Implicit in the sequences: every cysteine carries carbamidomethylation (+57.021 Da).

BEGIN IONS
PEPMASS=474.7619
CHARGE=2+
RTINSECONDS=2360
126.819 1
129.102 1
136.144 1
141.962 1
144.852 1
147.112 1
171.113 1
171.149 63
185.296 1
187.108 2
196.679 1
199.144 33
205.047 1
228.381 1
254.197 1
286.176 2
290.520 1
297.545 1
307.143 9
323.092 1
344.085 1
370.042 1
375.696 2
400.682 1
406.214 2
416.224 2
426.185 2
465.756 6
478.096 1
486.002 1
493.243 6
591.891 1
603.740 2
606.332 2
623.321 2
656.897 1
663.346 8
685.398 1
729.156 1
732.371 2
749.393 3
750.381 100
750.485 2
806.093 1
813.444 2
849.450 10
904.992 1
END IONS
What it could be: {"VVSGLSVCK": "99%"}
Monoisotopic mass: 947.5110 Da
Precursor mass error: -1.8 ppm
Intensity explained: 87%
Backbone bonds with an ion: 8 of 8
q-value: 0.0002
Source protein: Peptidyl-prolyl cis-trans isomerase ppi1 (ppi1, P87051)
Location: 122-130
Protein's organism: Schizosaccharomyces pombe
Precursor neutral mass: 947.509 Da
Fragment matches: 750.381 [y7], 171.149 [a2], 199.144 [b2], 849.450 [y8], 307.143 [y2], 663.346 [y6], 465.756 [parent-18^2], 493.243 [y4], 187.108 [internal-VS], 606.332 [y5], 732.371 [y7-18], 416.224 [y8-18^2], 286.176 [b3], 406.214 [y3], 375.696 [y7^2], 147.112 [y1], 129.102 [y1-18], 171.113 [internal-GL]

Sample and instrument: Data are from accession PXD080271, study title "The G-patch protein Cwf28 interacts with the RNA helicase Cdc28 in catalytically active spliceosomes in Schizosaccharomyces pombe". Organism of origin: Schizosaccharomyces pombe. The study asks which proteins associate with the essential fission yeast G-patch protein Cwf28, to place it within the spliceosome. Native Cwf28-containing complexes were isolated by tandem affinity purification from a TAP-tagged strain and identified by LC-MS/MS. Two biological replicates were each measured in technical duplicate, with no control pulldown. Recorded for this sample: strain: h- cwf28-TAP::KanMX4; genotype: Cwf28 C-terminally TAP-tagged; material: tandem affinity purification eluate from cells; treatment: bait: Cwf28-TAP; medium: YE + 5S, 32 °C; extract: tandem affinity purification, tryptic digest. Protease: trypsin. Instrument: LTQ Orbitrap Elite, HCD.